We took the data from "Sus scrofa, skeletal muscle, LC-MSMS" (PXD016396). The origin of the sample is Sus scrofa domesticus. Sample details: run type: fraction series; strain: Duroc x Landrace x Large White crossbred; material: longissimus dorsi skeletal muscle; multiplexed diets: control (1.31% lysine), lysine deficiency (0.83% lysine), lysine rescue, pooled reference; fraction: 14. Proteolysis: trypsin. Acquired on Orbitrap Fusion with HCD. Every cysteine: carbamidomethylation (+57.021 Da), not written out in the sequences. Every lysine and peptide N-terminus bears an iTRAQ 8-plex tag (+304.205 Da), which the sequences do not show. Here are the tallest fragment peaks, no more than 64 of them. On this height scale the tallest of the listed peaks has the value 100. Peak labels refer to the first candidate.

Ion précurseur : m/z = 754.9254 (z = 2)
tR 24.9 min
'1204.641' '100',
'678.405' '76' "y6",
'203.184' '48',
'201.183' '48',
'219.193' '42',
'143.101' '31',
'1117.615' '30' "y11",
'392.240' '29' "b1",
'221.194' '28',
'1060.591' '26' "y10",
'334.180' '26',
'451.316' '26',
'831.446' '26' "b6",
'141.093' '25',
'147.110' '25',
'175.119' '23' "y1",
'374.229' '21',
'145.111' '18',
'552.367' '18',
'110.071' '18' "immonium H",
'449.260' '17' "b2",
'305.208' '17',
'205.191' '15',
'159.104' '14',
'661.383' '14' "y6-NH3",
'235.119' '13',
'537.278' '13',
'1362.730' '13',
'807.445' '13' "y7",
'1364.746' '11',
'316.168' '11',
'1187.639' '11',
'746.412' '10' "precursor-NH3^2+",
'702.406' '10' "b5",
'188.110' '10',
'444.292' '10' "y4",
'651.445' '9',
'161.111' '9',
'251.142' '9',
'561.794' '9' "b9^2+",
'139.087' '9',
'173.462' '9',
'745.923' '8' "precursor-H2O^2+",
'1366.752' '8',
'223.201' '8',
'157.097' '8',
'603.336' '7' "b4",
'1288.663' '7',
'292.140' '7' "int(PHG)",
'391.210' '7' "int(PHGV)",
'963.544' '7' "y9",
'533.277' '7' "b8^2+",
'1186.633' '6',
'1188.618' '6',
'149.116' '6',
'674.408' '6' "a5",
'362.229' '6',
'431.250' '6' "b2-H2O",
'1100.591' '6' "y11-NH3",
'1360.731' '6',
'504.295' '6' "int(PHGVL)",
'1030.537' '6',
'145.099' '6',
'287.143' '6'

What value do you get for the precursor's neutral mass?
It is 1507.836 Da, since (m/z − 1.00728) × 2 gives that value.

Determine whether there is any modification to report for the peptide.
Modifications to report: none.

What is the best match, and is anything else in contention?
{"SGPGVEPHGVLR": "99%"}

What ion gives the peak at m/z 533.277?
The annotation at m/z 533.277 is b8^2+, which stands for the first 8 residues (SGPGVEPH), charge 2+.